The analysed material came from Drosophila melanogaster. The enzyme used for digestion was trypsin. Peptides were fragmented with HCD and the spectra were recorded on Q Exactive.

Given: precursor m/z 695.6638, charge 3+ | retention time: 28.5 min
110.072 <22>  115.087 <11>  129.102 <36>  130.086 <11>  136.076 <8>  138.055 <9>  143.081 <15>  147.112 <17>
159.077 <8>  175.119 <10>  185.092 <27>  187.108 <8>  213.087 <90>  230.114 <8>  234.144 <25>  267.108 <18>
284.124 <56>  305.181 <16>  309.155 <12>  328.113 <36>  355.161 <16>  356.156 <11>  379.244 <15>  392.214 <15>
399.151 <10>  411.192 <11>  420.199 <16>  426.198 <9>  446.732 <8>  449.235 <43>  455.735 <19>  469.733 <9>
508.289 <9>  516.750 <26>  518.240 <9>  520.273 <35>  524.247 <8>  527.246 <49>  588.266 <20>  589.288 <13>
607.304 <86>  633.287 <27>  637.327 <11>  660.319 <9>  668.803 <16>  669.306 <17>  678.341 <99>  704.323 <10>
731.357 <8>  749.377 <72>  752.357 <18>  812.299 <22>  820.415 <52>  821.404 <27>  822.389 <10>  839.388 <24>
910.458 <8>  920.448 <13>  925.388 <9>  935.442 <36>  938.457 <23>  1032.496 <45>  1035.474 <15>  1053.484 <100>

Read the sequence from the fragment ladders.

For the precursor at m/z 695.6638 in charge state 3+, the neutral mass is 2083.970 Da.

y ladder (C-terminus first), start = water + proton (19.018):
y1 147.112: +128.094 = K
y2 234.144: +87.032 = S
y3 305.181: +71.037 = A
y4 392.214: +87.033 = S
y5 449.235: +57.021 = G
y6 520.273: +71.038 = A
y7 607.304: +87.031 = S
y8 678.341: +71.037 = A
y9 749.377: +71.036 = A
y10 820.415: +71.038 = A
y11 935.442: +115.027 = D
y12 1032.496: +97.054 = P
Intact peptide (MH+) less the final y ion: 1052.48 = a gap (residues unknown)

b ions: N-terminus first, starting mass one proton (1.007):
b? 379.244: +378.237 = a gap (residues unknown)
b? 508.289: +129.045 = E
b? 637.327: +129.038 = E
b? 752.357: +115.030 = D
b? 839.388: +87.031 = S
b? 938.457: +99.069 = V
b? 1053.484: +115.027 = D

The steps fix (378.237 Da)EEDSVDPDAAASAGSASK, where a mass stands for residues that they leave open.

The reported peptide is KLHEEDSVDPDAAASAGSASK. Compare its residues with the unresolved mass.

378.237 = KLH (calculated 378.238)
The peptide's calculated mass is 2083.966 Da.

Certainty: 0.99
Peak annotations: 147.112 is y1 | 234.144 is y2 | 305.181 is y3 | 392.214 is y4 | 449.235 is y5 | 520.273 is y6 | 607.304 is y7 | 678.341 is y8 | 749.377 is y9 | 820.415 is y10 | 935.442 is y11 | 1032.496 is y12 | 516.750 is y12^2+ | 379.244 is b3 | 508.289 is b4 | 637.327 is b5 | 752.357 is b6 | 839.388 is b7 | 420.199 is b7^2+ | 938.457 is b8 | 469.733 is b8^2+ | 1053.484 is b9 | 527.246 is b9^2+ | 633.287 is b11^2+ | 668.803 is b12^2+ | 704.323 is b13^2+ | 129.102 is y1-H2O | 130.086 is y1-NH3 | 589.288 is y7-H2O | 411.192 is b7-H2O^2+ | 920.448 is b8-H2O | 1035.474 is b9-H2O | 518.240 is b9-H2O^2+ | 910.458 is a8 | 115.087 is internal AA-CO | 143.081 is internal AA | 159.077 is internal AS | 185.092 is internal DP-CO | 187.108 is internal SV | 213.087 is internal DP | 230.114 is internal AAS | 267.108 is internal HE | 284.124 is internal PDA | 328.113 is internal DPD | 355.161 is internal PDAA | 399.151 is internal DPDA | 426.198 is internal PDAAA | 110.072 is imm H | 669.306 is b12^2+ M+1